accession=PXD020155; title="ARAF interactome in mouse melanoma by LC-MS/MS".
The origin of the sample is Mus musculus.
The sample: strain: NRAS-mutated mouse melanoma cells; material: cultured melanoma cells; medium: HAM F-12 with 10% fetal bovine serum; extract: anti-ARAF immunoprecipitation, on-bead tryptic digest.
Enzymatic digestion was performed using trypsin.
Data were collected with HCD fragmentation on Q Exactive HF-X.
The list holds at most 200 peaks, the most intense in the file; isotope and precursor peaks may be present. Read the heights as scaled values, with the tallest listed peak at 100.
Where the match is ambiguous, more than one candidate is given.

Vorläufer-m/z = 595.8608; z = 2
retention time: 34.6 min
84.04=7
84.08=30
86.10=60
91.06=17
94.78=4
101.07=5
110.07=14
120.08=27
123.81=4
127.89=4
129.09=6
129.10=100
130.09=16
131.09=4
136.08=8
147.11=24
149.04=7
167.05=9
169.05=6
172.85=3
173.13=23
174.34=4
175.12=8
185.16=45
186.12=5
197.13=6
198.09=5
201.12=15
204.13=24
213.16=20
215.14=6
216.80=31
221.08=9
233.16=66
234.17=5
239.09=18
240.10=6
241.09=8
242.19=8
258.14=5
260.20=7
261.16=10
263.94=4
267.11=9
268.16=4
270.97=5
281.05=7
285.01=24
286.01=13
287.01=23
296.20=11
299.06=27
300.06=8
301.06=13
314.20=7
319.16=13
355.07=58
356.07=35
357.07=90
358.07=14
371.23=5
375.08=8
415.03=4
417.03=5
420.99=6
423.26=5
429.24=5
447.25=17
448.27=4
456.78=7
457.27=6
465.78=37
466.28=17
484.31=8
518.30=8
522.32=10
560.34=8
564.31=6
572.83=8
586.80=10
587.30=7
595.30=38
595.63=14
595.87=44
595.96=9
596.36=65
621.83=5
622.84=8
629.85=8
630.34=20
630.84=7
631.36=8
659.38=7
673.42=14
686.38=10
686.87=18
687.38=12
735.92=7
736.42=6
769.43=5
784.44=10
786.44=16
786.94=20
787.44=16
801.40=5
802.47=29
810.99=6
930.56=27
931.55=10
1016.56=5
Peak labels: y1 +K = 147.11, y2 +G = 204.13, y3 +D = 319.16, y4 +K = 447.25, y5 +I = 560.34, y6 +L = 673.42, y7 +E = 802.47, y8 +K = 930.56, y8^2+ = 465.78, y9^2+ +I = 522.32, b2 +FI = 261.16, b4 +KE = 518.30, y1-H2O = 129.10, y1-NH3 = 130.09, y2-H2O = 186.12, y4-H2O = 429.24, y7-H2O = 784.44, y8-H2O^2+ = 456.78, y8-NH3^2+ = 457.27, a2 = 233.16, int. IKE = 371.23, int. IKEL = 484.31, imm E-H2O = 84.04, imm K-NH3 = 84.08, imm L/I = 86.10, imm F = 120.08, y1-NH3 isotope = 131.09, a2 isotope = 234.17, y8^2+ isotope = 466.28
Peptide candidates:
1. FIKELIKDGK [near certain, 99%]
Formula: C56H95N13O15
Precursor mass error: -0.0 ppm
Share of listed intensity explained: 35%
Bonds covered: 9 of 9
Residues whose order the peaks leave open: none